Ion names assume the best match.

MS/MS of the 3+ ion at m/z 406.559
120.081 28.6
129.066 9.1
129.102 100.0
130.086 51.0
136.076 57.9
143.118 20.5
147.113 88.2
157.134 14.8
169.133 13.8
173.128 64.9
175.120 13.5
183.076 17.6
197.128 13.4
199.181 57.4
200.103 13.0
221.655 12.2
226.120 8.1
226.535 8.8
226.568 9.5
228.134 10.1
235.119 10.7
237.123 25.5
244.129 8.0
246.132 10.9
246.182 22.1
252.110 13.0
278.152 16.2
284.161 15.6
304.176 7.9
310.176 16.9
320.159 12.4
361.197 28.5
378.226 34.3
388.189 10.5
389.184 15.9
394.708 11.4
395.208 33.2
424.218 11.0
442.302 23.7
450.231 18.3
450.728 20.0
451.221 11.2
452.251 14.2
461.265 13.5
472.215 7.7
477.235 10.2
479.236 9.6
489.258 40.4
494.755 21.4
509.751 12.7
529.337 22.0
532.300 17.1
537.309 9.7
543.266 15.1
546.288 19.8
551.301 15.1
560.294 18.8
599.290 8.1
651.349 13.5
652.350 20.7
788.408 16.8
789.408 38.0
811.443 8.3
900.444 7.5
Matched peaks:
y1: 147.113
y2: 246.182
y3²⁺: 173.128
y4: 442.302
y4²⁺: 221.655
y5: 529.337
b2: 304.176
b3: 361.197
b4: 489.258
b5: 560.294
y1-H2O: 129.102
y1-NH3: 130.086
b5-NH3: 543.266
a4: 461.265
a5: 532.300
internal SPV: 284.161
imm(F): 120.081
Proposed peptide: RFGQAESPVVK
Certainty: confident, 99%
PTMs: none; Molecular formula: C54H88N16O16; Calculated mass: 1216.6564 Da; Explained intensity: 42%; Cleavages seen: 9 of 10; Protein: Fibronectin type-III domain-containing protein (Ferpe_1845, H9UEF3); Protein positions: 539-549; Protein's organism: Fervidobacterium pennivorans; Measured neutral mass: 1216.655 Da; Peptide ends: one end was not made by the enzyme

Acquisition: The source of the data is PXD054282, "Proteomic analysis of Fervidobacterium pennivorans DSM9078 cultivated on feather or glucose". The analysed material came from Fervidobacterium pennivorans DSM 9078. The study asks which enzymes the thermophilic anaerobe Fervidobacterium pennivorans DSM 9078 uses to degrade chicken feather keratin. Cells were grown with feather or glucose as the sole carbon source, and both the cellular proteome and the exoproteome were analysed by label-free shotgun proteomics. Proteolysis was carried out with trypsin. Instrument | Orbitrap Exploris 480.